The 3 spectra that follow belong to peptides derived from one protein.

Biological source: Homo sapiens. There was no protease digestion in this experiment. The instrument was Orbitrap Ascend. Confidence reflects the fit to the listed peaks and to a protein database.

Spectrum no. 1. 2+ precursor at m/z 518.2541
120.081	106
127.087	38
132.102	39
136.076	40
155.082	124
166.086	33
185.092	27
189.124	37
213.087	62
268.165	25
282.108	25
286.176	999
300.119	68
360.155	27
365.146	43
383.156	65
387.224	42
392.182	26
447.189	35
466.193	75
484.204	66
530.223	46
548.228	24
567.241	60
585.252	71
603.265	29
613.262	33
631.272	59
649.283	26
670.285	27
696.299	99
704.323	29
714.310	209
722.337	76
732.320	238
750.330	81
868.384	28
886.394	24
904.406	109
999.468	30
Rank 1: FPDSTTTPGL
Match probability: 0.99
Close rivals: none close
Fragment ions:
- imm. F, 120.081
- internal PG-CO, 127.087
- y1, 132.102
- internal PG, 155.082
- internal PD-CO, 185.092
- y2, 189.124
- internal PD, 213.087
- y3-H2O, 268.165
- internal PDS-H2O, 282.108
- y3, 286.176
- internal PDS, 300.119
- b3, 360.155
- y4, 387.224
- b4, 447.189
- b5-H2O, 530.223
- internal PDSTTT, 603.265
- b6-H2O, 631.272
- b6, 649.283
- a7, 722.337
- b7-H2O, 732.320
- b7, 750.330
- b9-H2O, 886.394
- b9, 904.406

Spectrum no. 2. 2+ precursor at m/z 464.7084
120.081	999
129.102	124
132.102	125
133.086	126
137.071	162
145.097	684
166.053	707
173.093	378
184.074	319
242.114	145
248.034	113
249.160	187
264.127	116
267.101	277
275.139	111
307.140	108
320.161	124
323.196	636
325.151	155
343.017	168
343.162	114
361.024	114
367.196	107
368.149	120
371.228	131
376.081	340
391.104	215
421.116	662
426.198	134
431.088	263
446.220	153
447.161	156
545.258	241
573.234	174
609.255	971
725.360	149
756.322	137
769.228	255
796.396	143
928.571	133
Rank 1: TAFPGSTTM[+15.9949]
Match probability: 0.99
Close rivals: none close
Fragment ions:
- imm. F, 120.081
- a2, 145.097
- y1, 166.053
- b2, 173.093
- internal PGS, 242.114
- y2, 267.101
- b3, 320.161
- internal PGST, 343.162
- y3, 368.149
- y6-CH4SO, 545.258
- y6, 609.255
- y7, 756.322

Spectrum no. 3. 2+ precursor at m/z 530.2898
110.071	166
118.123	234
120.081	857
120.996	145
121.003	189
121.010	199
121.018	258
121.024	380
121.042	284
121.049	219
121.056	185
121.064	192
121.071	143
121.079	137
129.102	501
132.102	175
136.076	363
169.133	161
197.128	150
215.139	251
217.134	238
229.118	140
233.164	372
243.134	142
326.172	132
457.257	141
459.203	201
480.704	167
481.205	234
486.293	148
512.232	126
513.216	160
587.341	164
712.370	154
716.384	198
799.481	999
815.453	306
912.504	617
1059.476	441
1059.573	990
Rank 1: FPVETPEKL
Match probability: 0.99
Close rivals: none close
Fragment ions:
- imm. F, 120.081
- y1, 132.102
- a2, 217.134
- internal PVE, 326.172
- y4, 486.293
- y5, 587.341
- y6, 716.384
- y7, 815.453
- y8, 912.504
- prec, 1059.573

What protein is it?
Mucin-12 (MUC12, Q9UKN1).